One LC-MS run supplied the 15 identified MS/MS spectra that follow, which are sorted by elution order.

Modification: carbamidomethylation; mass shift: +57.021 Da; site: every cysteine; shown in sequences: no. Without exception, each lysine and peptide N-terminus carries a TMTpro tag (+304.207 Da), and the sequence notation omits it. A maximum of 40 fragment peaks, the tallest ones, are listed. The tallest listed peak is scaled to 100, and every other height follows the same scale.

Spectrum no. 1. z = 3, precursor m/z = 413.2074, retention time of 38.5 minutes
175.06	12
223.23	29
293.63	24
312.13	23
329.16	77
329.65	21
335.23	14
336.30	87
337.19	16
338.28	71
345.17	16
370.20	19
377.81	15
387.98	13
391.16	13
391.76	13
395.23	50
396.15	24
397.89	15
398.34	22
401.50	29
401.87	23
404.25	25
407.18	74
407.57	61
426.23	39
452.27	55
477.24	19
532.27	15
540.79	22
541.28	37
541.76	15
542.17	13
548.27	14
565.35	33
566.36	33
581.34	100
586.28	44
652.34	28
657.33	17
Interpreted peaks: {"175.06": "y1 +R", "312.13": "y2 +H", "426.23": "y3 +N", "586.28": "y4 +C", "293.63": "y4^2", "657.33": "y5 +A", "329.16": "y5^2", "452.27": "b1 +F", "581.34": "b2 +E", "652.34": "b3 +A", "532.27": "b6^2 +CNH", "397.89": "b4-H2O^2", "407.57": "precursor-H2O^3"}
Proposed sequence: FEACNHR 99%
Intensity explained: 40%
Order not fixed by the main ion series: none

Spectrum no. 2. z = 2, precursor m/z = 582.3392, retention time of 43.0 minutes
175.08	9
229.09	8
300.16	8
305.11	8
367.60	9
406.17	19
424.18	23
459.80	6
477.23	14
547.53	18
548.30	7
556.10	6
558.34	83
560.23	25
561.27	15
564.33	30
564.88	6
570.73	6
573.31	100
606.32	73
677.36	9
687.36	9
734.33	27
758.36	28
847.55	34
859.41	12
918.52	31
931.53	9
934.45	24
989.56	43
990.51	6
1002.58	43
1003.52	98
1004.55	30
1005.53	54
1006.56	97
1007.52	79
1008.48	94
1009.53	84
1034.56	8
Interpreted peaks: {"175.08": "y1 +R", "558.34": "y6", "687.36": "y7 +E", "758.36": "y8 +A", "406.17": "b1 +T", "477.23": "b2 +A", "606.32": "b3 +E", "677.36": "b4 +A", "734.33": "b5 +G", "847.55": "b6 +L", "918.52": "b7 +A", "989.56": "b8 +A", "229.09": "y2-NH3", "300.16": "y3-NH3", "573.31": "precursor-H2O^2", "990.51": "b8+i"}
Proposed sequence: TAEAGLAAR 99%
Intensity explained: 39%
Protein: Uncharacterized protein (KY5_2430, A0A291Q7C0)
Order not fixed by the main ion series: none

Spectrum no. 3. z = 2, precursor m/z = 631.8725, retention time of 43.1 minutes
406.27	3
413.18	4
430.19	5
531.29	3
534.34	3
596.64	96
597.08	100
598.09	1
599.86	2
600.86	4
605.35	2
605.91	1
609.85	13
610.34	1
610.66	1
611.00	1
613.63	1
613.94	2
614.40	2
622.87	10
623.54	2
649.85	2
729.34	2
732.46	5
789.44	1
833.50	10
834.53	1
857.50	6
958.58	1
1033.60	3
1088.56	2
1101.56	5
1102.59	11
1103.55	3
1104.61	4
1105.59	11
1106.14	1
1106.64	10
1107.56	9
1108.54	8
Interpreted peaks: {"430.19": "y4", "531.29": "y5 +T", "729.34": "y7 +VV", "857.50": "y8 +Q", "406.27": "b1 +T", "534.34": "b2 +Q", "732.46": "b4 +VV", "833.50": "b5 +T", "1088.56": "b8 +PGT", "413.18": "y4-NH3", "605.35": "a3", "622.87": "precursor-H2O^2", "834.53": "b5+i"}
Proposed sequence: TQVVTPGTR 90%
Intensity explained: 16%
Order not fixed by the main ion series: P6-T8

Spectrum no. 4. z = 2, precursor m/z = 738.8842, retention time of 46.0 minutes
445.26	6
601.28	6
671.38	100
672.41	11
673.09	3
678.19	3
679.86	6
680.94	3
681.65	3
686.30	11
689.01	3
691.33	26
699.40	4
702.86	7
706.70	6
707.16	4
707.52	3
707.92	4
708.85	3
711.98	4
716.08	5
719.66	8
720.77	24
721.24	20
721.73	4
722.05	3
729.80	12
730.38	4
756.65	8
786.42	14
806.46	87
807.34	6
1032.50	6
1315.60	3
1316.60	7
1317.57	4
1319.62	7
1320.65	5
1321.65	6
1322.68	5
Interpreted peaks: {"671.38": "y6", "786.42": "y7 +D", "691.33": "b4", "806.46": "b5 +D", "1032.50": "b7 +PE", "729.80": "precursor-H2O^2", "672.41": "y6+i", "807.34": "b5+i"}
Proposed sequence: SALDDPEAAQR 90%
Intensity explained: 58%
Protein: Abhydrolase, alpha/beta hydrolase fold (KY5_0113c, A0A291Q0E8)
Order not fixed by the main ion series: S1-D4, P6-E7, A8-R11

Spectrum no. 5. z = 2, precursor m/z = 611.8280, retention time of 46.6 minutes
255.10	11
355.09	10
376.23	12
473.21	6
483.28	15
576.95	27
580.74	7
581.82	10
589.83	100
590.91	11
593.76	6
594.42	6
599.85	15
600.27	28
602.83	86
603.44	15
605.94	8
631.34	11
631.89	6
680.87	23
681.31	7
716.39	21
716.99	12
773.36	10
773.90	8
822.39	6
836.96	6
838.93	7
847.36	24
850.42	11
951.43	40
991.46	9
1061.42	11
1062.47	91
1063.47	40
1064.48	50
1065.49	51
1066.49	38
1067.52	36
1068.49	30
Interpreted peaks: {"847.36": "y8", "376.23": "b1 +A", "850.42": "b6", "951.43": "b7 +T", "255.10": "y2-NH3", "355.09": "y3-H2O", "822.39": "a6", "602.83": "precursor-H2O^2"}
Proposed sequence: ASGSGWTPR 90%
Intensity explained: 22%
Protein: Malonyl CoA-acyl carrier protein transacylase (KY5_7337, A0A291QLM9)
Order not fixed by the main ion series: S2-W6, P8-R9

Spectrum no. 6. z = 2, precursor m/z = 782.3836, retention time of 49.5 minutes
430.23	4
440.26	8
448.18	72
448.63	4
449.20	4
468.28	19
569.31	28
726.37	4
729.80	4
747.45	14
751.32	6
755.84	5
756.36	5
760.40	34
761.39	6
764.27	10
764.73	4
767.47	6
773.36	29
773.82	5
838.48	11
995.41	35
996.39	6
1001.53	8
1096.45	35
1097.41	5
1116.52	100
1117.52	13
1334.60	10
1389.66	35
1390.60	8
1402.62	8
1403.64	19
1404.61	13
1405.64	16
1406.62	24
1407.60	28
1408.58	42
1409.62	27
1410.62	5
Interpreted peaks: {"448.18": "y4", "726.37": "y6 +YD", "995.41": "y9 +PTA", "1096.45": "y10 +T", "468.28": "b1 +Y", "569.31": "b2 +T", "767.47": "b4 +PT", "838.48": "b5 +A", "1001.53": "b6 +Y", "1116.52": "b7 +D", "1389.66": "b10 +GTD", "430.23": "y4-H2O", "440.26": "a1", "773.36": "precursor-H2O^2", "996.39": "y9+i", "1097.41": "y10+i", "1117.52": "b7+i", "1390.60": "b10+i"}
Proposed sequence: YTPTAYDGTDR 99%
Intensity explained: 59%
Protein: Hydride transferase 1 (KY5_1235, A0A291Q409)
Order not fixed by the main ion series: P3-T4, G8-D10

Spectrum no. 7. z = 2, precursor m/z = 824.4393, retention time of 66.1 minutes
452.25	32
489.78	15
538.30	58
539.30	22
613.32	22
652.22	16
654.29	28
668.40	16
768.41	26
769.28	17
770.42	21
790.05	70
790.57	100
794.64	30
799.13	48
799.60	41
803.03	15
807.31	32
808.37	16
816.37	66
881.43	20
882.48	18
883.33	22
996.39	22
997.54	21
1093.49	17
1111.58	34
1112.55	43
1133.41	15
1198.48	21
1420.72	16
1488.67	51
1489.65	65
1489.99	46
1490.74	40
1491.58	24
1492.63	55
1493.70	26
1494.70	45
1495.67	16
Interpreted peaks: {"538.30": "y2 +SK", "768.41": "y4 +DD", "883.33": "y5 +D", "996.39": "y6 +L", "452.25": "b1 +F", "652.22": "b3 +AE", "489.78": "y6-H2O^2", "816.37": "precursor-NH3^2", "539.30": "y2+i"}
Proposed sequence: FAELDDDSK 90%
Intensity explained: 21%
Order not fixed by the main ion series: A2-E3, S8-K9

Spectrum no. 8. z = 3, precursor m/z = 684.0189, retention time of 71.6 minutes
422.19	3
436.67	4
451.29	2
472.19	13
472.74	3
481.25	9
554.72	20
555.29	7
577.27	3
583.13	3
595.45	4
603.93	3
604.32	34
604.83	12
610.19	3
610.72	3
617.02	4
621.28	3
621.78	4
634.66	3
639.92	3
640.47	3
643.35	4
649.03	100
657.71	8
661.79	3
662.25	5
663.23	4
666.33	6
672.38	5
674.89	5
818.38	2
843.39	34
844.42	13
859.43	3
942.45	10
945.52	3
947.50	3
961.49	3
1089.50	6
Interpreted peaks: {"843.39": "y7", "942.45": "y8 +V", "472.19": "y8^2", "1089.50": "y9 +F", "577.27": "b3 +TGN", "961.49": "b7", "481.25": "b7^2", "554.72": "b8^2 +F", "604.32": "b9^2 +V", "844.42": "y7+i"}
Proposed sequence: TGNPDTAFVPDEIVDR 90%
Intensity explained: 40%
Protein: N5,N10-methylenetetrahydromethanopterin reductase-related protein (KY5_6757, A0A291QK15)
Order not fixed by the main ion series: T1-N3, P4-A7, P10-R16

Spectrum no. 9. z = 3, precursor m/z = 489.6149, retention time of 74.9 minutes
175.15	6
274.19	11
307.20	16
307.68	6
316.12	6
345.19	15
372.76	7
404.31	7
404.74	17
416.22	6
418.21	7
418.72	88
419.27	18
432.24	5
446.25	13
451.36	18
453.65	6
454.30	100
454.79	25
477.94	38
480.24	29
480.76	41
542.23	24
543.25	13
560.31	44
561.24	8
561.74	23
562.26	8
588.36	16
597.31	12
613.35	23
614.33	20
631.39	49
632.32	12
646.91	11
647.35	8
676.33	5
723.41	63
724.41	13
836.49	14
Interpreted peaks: {"175.15": "y1 +R", "274.19": "y2 +V", "345.19": "y3 +A", "446.25": "y4 +T", "560.31": "y5 +N", "631.39": "y6 +A", "316.12": "y6^2", "372.76": "y7^2 +I", "404.31": "b1 +V", "723.41": "b4 +FGD", "836.49": "b5 +I", "418.72": "b5^2", "454.30": "b6^2 +A", "561.74": "b8^2 +NT", "597.31": "b9^2 +A", "646.91": "b10^2 +V", "613.35": "y6-H2O", "307.20": "y6-H2O^2", "588.36": "b9-H2O^2", "561.24": "y5+i", "632.32": "y6+i", "724.41": "b4+i"}
Proposed sequence: VFGDIANTAVR 99%
Intensity explained: 66%
Protein: TerD domain-containing protein (KY5_5934c, A0A291QH69)
Order not fixed by the main ion series: F2-D4

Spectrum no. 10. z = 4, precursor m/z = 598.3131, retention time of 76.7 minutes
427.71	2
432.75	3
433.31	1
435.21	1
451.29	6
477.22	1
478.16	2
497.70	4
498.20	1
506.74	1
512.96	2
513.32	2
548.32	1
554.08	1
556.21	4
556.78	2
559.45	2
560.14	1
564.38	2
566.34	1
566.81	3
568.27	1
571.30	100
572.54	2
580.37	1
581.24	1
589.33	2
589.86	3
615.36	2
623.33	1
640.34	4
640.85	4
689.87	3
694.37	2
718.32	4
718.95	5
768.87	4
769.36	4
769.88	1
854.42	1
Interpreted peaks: {"451.29": "y1 +K", "640.34": "y9^2", "689.87": "y10^2 +V", "718.32": "y11^2 +G", "768.87": "y12^2 +T"}
Proposed sequence: FELCTGVSGVHFEGDK 99%
Intensity explained: 12%
Protein: NADH-quinone oxidoreductase subunit C (nuoC, A0A291QE00)
Order not fixed by the main ion series: F1-C4, S8-D15

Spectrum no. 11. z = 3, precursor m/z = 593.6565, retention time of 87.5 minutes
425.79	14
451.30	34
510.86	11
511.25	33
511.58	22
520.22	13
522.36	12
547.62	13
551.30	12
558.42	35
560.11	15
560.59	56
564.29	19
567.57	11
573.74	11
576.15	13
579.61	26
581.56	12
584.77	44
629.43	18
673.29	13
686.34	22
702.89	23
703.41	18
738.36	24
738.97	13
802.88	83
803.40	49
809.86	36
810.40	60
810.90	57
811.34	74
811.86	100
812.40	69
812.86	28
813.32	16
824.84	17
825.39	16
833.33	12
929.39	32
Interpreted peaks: {"522.36": "y4", "929.39": "y7 +PFY", "673.29": "y10^2 +RLF", "703.41": "b3 +ERL", "425.79": "b4^2 +F", "629.43": "b7^2 +PFY", "702.89": "b8^2 +F", "738.36": "b9^2 +A", "802.88": "b10^2 +E", "686.34": "b3-NH3"}
Proposed sequence: ERLFPFYFAER 99%
Intensity explained: 22%
Protein: L-lysine N6-monooxygenase MbtG (KY5_1976c, A0A291Q6C8)
Order not fixed by the main ion series: R2-L3, P5-Y7

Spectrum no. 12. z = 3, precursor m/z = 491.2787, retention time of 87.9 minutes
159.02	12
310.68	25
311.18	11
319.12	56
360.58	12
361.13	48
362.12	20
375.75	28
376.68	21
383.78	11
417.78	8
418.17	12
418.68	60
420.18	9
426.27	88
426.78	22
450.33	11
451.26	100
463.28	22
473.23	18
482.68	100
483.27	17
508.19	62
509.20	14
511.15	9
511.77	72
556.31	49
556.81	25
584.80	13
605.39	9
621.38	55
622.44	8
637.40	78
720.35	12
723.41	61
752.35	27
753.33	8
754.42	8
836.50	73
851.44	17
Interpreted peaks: {"361.13": "y3 +GER", "508.19": "y4 +F", "621.38": "y5 +L", "311.18": "y5^2", "720.35": "y6 +V", "360.58": "y6^2", "605.39": "b4", "752.35": "b5 +F", "851.44": "b6 +V", "426.27": "b6^2", "482.68": "b7^2 +L", "556.31": "b8^2 +F", "584.80": "b9^2 +G", "509.20": "y4+i", "622.44": "y5+i", "753.33": "b5+i"}
Proposed sequence: SGVGFVLFGER 90%
Intensity explained: 41%
Protein: Putative integrin-like protein (KY5_4224c, A0A291QC94)
Order not fixed by the main ion series: S1-G4, E10-R11

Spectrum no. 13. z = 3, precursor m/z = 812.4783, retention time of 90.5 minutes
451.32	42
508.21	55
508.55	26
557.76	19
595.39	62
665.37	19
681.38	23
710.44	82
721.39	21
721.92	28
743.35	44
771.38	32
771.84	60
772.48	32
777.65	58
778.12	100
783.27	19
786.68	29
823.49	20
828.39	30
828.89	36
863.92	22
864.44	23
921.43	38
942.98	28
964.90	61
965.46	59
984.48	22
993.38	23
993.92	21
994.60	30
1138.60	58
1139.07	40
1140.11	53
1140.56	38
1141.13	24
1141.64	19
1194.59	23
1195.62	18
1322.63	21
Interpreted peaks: {"451.32": "y1 +K", "681.38": "y3 +ET", "994.60": "y6 +VDV", "783.27": "b4", "665.37": "b6^2 +KL", "721.92": "b7^2 +I", "771.38": "b8^2 +V", "828.89": "b9^2 +D", "942.98": "b11^2 +VE", "993.38": "b12^2 +T", "984.48": "b12-H2O^2 or b12-NH3^2"}
Proposed sequence: TDFDKLIVDVETK 90%
Intensity explained: 21%
Protein: DNA-directed RNA polymerase subunit alpha (rpoA, A0A291QDG2)
Order not fixed by the main ion series: T1-D4, K5-L6

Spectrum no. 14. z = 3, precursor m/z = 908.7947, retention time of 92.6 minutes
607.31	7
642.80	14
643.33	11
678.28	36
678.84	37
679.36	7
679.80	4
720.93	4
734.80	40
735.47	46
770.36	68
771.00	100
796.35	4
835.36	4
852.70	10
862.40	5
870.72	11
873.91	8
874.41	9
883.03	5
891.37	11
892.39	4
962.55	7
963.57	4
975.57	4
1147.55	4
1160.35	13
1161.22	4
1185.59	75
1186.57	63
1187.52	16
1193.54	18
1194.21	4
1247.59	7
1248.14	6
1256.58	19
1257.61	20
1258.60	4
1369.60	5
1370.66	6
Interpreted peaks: {"862.40": "y8", "975.57": "y9 +L", "1185.59": "y11 +PL", "1256.58": "y12 +A", "1369.60": "y13 +L", "720.93": "y14^2 +A", "870.72": "y17^2 +LDA", "607.31": "b9^2", "642.80": "b10^2 +A", "678.84": "b11^2 +A", "734.80": "b12^2 +L", "770.36": "b13^2 +A", "1186.57": "y11+i"}
Proposed sequence: SHQAAADLDAALAPLLDDAEAEGR 90%
Intensity explained: 49%
Protein: Alkaline phosphatase family protein (KY5_6939, A0A291QKA5)
Order not fixed by the main ion series: S1-D7, L8-D9, P14-L15, D17-R24

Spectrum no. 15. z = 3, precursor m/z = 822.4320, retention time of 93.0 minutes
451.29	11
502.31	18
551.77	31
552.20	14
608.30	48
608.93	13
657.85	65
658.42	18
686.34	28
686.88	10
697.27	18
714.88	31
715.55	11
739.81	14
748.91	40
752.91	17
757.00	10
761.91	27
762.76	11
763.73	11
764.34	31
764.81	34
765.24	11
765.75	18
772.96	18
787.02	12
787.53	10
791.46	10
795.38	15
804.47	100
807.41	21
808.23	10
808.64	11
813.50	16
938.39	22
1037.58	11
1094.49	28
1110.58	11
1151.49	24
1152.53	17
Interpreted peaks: {"697.27": "y5", "938.39": "y7 +IQ", "1037.58": "y8 +V", "1094.49": "y9 +G", "1151.49": "y10 +G", "551.77": "b8^2", "608.30": "b9^2 +L", "657.85": "b10^2 +V", "686.88": "b11^2 +G", "714.88": "b12^2 +G", "764.81": "b13^2 +V", "1152.53": "y10+i"}
Proposed sequence: EQAAEAVVLVGGVIQDDEYR 90%
Intensity explained: 39%
Protein: Ribose operon repressor (KY5_2243, A0A291Q6A6)
Order not fixed by the main ion series: E1-V8, I14-Q15, D16-R20

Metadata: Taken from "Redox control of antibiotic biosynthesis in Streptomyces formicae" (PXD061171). Species of origin: Streptomyces formicae. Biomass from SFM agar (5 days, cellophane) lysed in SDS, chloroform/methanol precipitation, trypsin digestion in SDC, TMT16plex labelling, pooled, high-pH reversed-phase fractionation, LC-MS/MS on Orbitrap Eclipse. Experimental condition: material: whole-cell biomass; medium: SFM agar; time: 5 days growth. Digestion was done with trypsin. Instrument used: Orbitrap Eclipse. Fragmentation used: CID. The fragment scans are low resolution (about ±0.5 m/z).